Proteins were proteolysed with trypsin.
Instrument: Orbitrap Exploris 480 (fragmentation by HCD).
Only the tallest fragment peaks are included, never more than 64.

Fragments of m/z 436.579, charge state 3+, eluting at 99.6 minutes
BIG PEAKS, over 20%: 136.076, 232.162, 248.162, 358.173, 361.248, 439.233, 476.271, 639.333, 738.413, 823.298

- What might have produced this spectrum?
  GSAAAVIVYDITK
Assignment confidence: very strong
Runners-up: none

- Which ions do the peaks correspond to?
  y2 (248.162) | y3 (361.248) | y4 (476.271) | y5 (639.333) | y6 (738.413) | b5 (358.173) | b6-H2O (439.233) | imm Y (136.076)

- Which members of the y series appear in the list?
  y2, y3, y4, y5 and y6.

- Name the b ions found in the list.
  b5.